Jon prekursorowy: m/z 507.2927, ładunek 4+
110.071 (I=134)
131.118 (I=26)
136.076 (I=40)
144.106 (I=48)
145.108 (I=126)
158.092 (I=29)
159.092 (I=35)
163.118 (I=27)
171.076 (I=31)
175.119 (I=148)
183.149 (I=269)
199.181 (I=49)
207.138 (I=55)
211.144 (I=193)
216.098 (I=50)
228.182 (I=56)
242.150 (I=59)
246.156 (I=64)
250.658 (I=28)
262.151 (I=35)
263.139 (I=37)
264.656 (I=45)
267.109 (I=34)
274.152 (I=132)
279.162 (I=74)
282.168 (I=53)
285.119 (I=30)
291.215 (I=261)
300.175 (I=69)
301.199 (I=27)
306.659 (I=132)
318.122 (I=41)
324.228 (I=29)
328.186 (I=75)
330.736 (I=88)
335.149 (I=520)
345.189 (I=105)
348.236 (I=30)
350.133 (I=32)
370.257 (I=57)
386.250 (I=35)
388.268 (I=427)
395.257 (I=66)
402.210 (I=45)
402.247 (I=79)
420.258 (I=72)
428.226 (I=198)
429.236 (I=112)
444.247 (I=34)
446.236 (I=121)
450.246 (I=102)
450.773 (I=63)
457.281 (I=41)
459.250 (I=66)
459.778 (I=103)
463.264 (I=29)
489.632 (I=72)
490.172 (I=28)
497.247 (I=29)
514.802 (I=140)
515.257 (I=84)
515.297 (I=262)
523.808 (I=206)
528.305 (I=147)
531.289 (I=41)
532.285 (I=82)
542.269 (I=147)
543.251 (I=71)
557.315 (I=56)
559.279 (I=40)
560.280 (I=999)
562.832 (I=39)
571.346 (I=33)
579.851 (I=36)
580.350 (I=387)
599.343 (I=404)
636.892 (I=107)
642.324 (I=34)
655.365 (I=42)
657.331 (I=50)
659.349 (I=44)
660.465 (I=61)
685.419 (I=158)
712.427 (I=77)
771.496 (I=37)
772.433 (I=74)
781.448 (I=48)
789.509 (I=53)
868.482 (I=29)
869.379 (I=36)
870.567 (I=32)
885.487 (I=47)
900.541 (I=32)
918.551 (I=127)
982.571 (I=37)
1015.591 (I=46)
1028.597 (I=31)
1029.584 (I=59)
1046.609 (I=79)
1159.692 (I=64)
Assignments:
291.215 → y1
388.268 → y2
660.465 → y3
330.736 → y3 2+
789.509 → y4
395.257 → y4 2+
918.551 → y5
459.778 → y5 2+
1046.609 → y6
523.808 → y6 2+
1159.692 → y7
580.350 → y7 2+
636.892 → y8 2+
685.419 → y9 2+
457.281 → y9 3+
489.632 → y10 3+
274.152 → b1
345.189 → b2
446.236 → b3
560.280 → b4
657.331 → b5
868.482 → b13 2+
370.257 → y2-H2O
771.496 → y4-H2O
386.250 → y4-H2O 2+
900.541 → y5-H2O
450.773 → y5-H2O 2+
1028.597 → y6-H2O
1029.584 → y6-NH3
514.802 → y6-H2O 2+
515.297 → y6-NH3 2+
571.346 → y7-H2O 2+
428.226 → b3-H2O
542.269 → b4-H2O
543.251 → b4-NH3
246.156 → a1
532.285 → a4
183.149 → int PI-CO
211.144 → int PI
216.098 → int TN
242.150 → int IQ
324.228 → int PII
402.247 → int EK[iTRAQ4plex]
531.289 → int EEK[iTRAQ4plex]
659.349 → int QEEK[iTRAQ4plex]
145.108 → cleaved tag
Possible sequences:
#1 [iTRAQ4plex]-EATNPPIIQEEK[iTRAQ4plex]PK[iTRAQ4plex], probability 0.99
Elemental formula: C82[13C]9H152N21[15N]3O27 | Error: -2.7 ppm | Share of listed intensity explained: 61% | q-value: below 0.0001 | Protein match: Protein disulfide-isomerase A3 (Pdia3, P27773) | Residues: 483-496 | Stretches of unproven order: none

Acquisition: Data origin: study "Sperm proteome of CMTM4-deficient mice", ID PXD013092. The sample is from Mus musculus. Experimental condition: material: sperm; itraq mix: Cmtm4 knockout and wild type. Proteolysis: trypsin. The mass spectrometer was Q Exactive.